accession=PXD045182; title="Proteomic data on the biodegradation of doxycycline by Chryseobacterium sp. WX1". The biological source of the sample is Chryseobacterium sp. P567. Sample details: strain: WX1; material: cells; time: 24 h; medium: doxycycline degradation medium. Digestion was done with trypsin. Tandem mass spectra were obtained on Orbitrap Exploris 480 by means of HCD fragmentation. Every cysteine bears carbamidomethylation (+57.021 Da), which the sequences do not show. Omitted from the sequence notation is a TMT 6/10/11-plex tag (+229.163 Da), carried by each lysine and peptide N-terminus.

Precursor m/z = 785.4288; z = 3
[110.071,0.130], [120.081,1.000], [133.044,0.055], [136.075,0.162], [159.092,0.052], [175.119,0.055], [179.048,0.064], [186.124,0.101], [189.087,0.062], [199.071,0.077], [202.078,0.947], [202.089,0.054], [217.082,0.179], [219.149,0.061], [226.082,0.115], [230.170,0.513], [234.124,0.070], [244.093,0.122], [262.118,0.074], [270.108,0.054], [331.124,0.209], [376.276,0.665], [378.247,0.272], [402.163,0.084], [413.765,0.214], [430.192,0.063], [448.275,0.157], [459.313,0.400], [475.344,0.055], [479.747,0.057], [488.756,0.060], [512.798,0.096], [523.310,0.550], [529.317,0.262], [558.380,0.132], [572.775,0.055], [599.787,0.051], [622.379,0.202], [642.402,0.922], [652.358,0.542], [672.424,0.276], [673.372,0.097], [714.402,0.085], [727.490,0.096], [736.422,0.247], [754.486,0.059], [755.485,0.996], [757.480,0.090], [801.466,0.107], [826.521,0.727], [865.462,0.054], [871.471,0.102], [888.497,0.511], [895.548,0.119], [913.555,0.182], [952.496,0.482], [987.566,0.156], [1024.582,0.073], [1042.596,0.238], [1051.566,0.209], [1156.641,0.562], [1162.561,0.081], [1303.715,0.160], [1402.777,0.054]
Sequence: GLELIASENFVSENVM(+15.99)K
Estimated confidence: 0.99
Not ruled out: n/a
Molecular formula: C98[13C]8H174N22[15N]2O33S
Error: +1.7 ppm
Matched intensity: 74%
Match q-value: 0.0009
Protein: Serine hydroxymethyltransferase (glyA, A0AAD0YTT6)
Protein positions: 18-34
Cleavage: one end was not made by the enzyme
Peak annotations:
376.276 → y1
523.310 → y2
622.379 → y3
736.422 → y4
865.462 → y5
952.496 → y6
1051.566 → y7
529.317 → b3
642.402 → b4
755.485 → b5
826.521 → b6
913.555 → b7
1042.596 → b8
1156.641 → b9
1303.715 → b10
1402.777 → b11
459.313 → y2-CH4SO
558.380 → y3-CH4SO
672.424 → y4-CH4SO
801.466 → y5-CH4SO
888.497 → y6-CH4SO
987.566 → y7-CH4SO
895.548 → b7-H2O
1024.582 → b8-H2O
727.490 → a5
189.087 → int(SE-CO)
199.071 → int(SE-H2O)
217.082 → int(SE)
226.082 → int(EN-H2O)
234.124 → int(NF-CO)
244.093 → int(EN)
262.118 → int(NF)
331.124 → int(SEN)
402.163 → int(ASEN)
430.192 → int(VSEN)
120.081 → immonium F
230.170 → cleaved tag